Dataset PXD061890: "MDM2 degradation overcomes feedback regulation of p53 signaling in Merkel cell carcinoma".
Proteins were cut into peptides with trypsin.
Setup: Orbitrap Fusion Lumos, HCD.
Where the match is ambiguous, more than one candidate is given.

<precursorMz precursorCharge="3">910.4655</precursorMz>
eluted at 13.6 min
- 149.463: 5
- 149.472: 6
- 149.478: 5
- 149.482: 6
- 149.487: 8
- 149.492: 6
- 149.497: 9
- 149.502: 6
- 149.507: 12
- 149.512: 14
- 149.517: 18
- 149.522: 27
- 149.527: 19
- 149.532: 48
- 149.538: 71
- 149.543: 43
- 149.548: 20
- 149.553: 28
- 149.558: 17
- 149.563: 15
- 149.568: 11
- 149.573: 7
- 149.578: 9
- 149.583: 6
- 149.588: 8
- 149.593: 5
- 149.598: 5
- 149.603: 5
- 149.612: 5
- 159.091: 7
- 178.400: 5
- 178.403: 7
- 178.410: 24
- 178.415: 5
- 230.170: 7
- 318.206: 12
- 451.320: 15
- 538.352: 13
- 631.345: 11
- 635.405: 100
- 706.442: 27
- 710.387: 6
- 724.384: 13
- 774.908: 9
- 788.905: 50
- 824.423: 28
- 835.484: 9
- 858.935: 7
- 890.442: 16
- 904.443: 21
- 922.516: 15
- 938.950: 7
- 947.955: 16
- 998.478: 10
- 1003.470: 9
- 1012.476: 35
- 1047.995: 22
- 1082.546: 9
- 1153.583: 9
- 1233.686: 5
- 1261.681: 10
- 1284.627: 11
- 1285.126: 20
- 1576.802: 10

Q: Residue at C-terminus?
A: K, that is, lysine.

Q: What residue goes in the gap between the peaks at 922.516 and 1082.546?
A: A difference of 160.030 is observed; it matches cysteine (C) with carbamidomethylation, residue mass 160.031.

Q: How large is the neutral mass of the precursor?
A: (m/z − 1.00728) × 3 = 2728.375 Da.

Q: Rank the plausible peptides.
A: {"(tmtpro)-AGVRPSSSGSAWEAC(cam)SEAPSK(tmtpro)": "99%"}

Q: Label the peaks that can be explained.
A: 159.091 [immonium W], 318.206 [y3^2+], 451.320 [y1], 538.352 [y2], 631.345 [b11^2+], 635.405 [y3], 706.442 [y4], 724.384 [b12^2+], 788.905 [b13^2+], 824.423 [b14^2+], 835.484 [y5], 904.443 [b15^2+], 922.516 [y6], 938.950 [b16-18^2+], 947.955 [b16^2+], 1003.470 [b17-18^2+], 1012.476 [b17^2+], 1047.995 [b18^2+], 1082.546 [y7], 1153.583 [y8], 1233.686 [a11], 1261.681 [b11], 1576.802 [b13]

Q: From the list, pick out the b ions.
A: b11, b12, b13, b14, b15, b16, b17 and b18.

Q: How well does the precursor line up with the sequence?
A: The calculated m/z is 910.4651, so the error is +0.4 ppm.

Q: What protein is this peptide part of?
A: General transcription factor 3C polypeptide 1 (GTF3C1, Q12789), residues 839 to 859.

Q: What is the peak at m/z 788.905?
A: The peak at m/z 788.905 comes from b13^2+, that is, the first 13 residues (AGVRPSSSGSAWE), charge 2+.